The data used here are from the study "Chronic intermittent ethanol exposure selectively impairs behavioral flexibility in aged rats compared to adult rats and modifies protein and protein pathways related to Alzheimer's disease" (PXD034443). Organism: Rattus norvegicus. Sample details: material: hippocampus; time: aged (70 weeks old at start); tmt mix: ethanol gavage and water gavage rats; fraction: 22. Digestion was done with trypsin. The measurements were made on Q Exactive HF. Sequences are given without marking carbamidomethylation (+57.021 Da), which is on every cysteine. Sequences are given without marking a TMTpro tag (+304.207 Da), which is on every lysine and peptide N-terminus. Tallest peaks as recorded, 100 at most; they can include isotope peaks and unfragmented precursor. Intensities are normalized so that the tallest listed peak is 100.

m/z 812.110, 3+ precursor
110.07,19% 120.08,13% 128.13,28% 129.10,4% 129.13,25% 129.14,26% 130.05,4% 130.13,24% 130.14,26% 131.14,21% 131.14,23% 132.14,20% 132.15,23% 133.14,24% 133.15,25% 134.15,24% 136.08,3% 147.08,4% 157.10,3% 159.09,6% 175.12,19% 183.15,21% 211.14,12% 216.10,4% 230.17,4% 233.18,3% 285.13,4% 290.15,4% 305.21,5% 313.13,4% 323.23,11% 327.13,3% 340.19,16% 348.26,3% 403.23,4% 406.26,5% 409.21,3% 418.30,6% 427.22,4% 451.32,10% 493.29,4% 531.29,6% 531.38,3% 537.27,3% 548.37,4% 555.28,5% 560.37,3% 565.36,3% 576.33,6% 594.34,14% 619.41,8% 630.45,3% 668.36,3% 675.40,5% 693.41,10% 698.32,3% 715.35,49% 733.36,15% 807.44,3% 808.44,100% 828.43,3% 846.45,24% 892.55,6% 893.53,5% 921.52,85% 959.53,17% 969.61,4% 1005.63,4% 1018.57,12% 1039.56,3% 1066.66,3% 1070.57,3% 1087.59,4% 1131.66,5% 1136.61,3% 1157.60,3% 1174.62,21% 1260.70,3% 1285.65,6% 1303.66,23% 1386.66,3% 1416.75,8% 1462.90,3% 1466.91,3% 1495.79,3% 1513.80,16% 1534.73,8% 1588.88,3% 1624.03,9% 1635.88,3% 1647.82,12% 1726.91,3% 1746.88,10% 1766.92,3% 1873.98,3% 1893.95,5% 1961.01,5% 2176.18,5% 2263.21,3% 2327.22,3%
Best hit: TSTVDLPIESQLLW(ox)QLDR
Confidence in the match: 0.90
PTMs: oxidation on W14
Formula: C102[13C]7H177N25[15N]2O35
Calculated monoisotopic mass: 2433.3076 Da
Share of listed intensity explained: 78%
Source protein: Heat shock 70 kDa protein 4 (Hspa4, O88600)
Location: 574-591
Organism: Rattus norvegicus
Order not shown by the fragments: none
Annotated peaks:
b5: 808.44
b6: 921.52
y5-H2O: 715.35
reporter ion: 128.13
reporter ion: 129.14
reporter ion: 130.14
reporter ion: 129.13
reporter ion: 133.15
reporter ion: 134.15
reporter ion: 130.13
y6: 846.45
reporter ion: 133.14
y10: 1303.66
reporter ion: 132.15
reporter ion: 131.14
reporter ion: 131.14
y9: 1174.62
int(LP-CO): 183.15
reporter ion: 132.14
y1: 175.12
y7: 959.53
y12: 1513.80
int(PIE): 340.19
y5: 733.36
b3: 594.34
int(LP): 211.14
b7: 1018.57
b4: 693.41
y11: 1416.75
Imm-W: 159.09
y4: 531.29
b3-H2O: 576.33
y10-H2O: 1285.65
b8: 1131.66
cleaved tag: 305.21
b4-H2O: 675.40
int(PIESQ): 555.28
b1: 406.26
a6: 893.53
y8: 1087.59
y2: 290.15
b2: 493.29
int(SQ): 216.10
int(PIES): 427.22
y3: 403.23
y12-H2O: 1495.79
y6-H2O: 828.43
y8-NH3: 1070.57
b12: 1588.88
b9: 1260.70
int(PIESQL): 668.36
y9-NH3: 1157.60